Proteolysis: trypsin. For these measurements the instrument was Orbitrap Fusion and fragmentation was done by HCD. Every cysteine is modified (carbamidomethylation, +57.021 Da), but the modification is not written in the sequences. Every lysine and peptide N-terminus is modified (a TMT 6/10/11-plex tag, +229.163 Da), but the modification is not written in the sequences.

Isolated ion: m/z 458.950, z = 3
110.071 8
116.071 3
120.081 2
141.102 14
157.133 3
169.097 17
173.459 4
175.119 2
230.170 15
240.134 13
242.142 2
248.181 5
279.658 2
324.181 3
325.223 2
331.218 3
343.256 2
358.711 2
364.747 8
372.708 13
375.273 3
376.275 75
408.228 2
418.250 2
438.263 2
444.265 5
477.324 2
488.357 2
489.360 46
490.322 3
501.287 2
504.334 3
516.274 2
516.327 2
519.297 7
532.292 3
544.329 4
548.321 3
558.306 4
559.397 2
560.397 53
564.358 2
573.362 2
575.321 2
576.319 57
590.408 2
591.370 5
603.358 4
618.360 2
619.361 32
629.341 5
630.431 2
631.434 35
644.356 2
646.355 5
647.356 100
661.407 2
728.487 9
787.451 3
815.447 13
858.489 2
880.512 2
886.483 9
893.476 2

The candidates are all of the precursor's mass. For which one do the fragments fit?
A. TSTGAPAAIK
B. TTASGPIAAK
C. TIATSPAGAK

Result: A, TSTGAPAAIK.

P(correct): 0.99
Peak identities:
647.356 b5+
376.275 y1+
576.319 b4+
560.397 y3+
489.360 y2+
631.434 y4+
619.361 a5+
169.097 int. AP
230.170 intact tag
141.102 int. AP-CO
815.447 b7+
240.134 int. APA
728.487 y5+
886.483 b8+
364.747 y5++
519.297 b3+
629.341 b5-H2O+
558.306 b4-H2O+
787.451 a7+
331.218 b1+
548.321 a4+
418.250 b2+
501.287 b3-H2O+
858.489 a8+